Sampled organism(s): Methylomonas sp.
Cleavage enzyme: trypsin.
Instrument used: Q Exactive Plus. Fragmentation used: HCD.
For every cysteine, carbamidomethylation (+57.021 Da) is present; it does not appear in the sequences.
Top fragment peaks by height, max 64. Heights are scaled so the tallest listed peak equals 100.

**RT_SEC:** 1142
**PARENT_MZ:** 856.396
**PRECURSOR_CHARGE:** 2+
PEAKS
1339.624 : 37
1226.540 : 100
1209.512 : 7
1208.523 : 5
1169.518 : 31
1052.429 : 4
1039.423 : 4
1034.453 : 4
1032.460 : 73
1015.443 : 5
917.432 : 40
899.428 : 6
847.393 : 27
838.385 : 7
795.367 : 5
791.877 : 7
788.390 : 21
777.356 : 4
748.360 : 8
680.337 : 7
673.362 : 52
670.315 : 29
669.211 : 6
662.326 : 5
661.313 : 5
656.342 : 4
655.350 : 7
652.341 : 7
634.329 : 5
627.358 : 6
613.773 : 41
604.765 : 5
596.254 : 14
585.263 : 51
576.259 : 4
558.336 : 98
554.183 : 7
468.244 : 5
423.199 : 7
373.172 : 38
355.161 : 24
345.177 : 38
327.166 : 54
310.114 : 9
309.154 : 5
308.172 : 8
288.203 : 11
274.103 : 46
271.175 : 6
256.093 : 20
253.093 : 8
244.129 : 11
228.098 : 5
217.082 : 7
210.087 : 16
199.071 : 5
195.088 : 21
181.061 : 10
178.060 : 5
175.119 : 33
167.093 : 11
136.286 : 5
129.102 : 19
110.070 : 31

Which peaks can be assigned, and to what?
175.12 is y1; 288.20 is y2; 558.34 is y5; 673.36 is y6; 788.39 is y7; 917.43 is y8; 1032.46 is y9; 1169.52 is y10; 585.26 is y10++; 1226.54 is y11; 613.77 is y11++; 1339.62 is y12; 670.32 is y12++; 748.36 is y14++; 791.88 is y15++; 217.08 is b2; 274.10 is b3; 373.17 is b4; 680.34 is b7; 795.37 is b8; 1039.42 is b10; 271.18 is y2-NH3; 656.34 is y6-NH3; 899.43 is y8-H2O; 576.26 is y10-H2O++; 1208.52 is y11-H2O; 1209.51 is y11-NH3; 604.77 is y11-H2O++; 661.31 is y12-H2O++; 199.07 is b2-H2O; 256.09 is b3-H2O; 355.16 is b4-H2O; 468.24 is b5-H2O; 662.33 is b7-H2O; 777.36 is b8-H2O; 345.18 is a4; 652.34 is a7; 847.39 is p-H2O++; 167.09 is int. GH-CO; 195.09 is int. GH; 244.13 is int. SGV; 253.09 is int. HD; 308.17 is int. IGH; 310.11 is int. GHD; 423.20 is int. IGHD; 110.07 is H immonium

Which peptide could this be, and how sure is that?
ESGVIGHDEDN[Deamidated]GNVLR
Match probability: 99%